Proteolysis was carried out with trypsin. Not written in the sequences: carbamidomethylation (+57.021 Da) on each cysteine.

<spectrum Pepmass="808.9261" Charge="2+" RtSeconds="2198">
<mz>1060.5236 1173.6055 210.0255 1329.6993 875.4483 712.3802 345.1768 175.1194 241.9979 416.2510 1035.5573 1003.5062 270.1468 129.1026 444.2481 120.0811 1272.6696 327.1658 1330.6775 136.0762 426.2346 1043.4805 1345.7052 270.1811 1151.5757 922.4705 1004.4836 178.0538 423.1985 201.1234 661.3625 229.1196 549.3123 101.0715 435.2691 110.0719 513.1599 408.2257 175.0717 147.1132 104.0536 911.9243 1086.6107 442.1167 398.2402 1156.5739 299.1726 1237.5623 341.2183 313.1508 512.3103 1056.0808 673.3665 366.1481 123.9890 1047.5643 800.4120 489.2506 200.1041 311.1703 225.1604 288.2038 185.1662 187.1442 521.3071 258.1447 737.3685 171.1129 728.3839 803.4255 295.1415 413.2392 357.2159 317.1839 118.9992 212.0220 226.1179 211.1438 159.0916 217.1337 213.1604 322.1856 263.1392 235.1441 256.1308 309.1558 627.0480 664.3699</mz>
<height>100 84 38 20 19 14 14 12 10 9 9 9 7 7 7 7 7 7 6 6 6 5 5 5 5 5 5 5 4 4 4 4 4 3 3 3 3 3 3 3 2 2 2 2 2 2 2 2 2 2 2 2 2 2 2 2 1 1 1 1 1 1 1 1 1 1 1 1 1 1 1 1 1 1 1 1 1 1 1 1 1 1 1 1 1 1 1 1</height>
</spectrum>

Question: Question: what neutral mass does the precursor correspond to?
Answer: It is 1615.838 Da, since (m/z − 1.00728) × 2 gives that value.

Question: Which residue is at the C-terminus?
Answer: It is arginine (R).

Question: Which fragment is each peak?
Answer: y1 +R at 175.1194, y2 +L at 288.2038, y3 +F at 435.2691, y4 +N at 549.3123, y5 +Y at 712.3802, y6 +Y at 875.4483, y7 +Q at 1003.5062, y8 +G at 1060.5236, y9 +L at 1173.6055, y10 +V at 1272.6696, y11 +G at 1329.6993, b2 +SS at 175.0717, b4 +LG at 345.1768, b5 +V at 444.2481, y9-NH3 at 1156.5739, b3-H2O at 270.1468, b4-H2O at 327.1658, b5-H2O at 426.2346, a4 at 317.1839, a5 at 416.2510, prec-NH3++ at 800.4120, int(LG) at 171.1129, int(VL-CO) at 185.1662, int(SL) at 201.1234, int(VL) at 213.1604, int(SLG) at 258.1447, int(LGV) at 270.1811, int(LGQ) at 299.1726, int(SLGV) at 357.2159, int(VLGQ) at 398.2402, immonium Q at 101.0715, immonium F at 120.0811, immonium Y at 136.0762

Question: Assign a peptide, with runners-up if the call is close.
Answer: SSLGVLGQYYNFLR
Reliability: 99%

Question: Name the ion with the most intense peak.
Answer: At m/z 1060.5236 the ion is y8, which denotes the last 8 residues (GQYYNFLR), charge 1+.

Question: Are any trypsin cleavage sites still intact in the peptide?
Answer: No, none.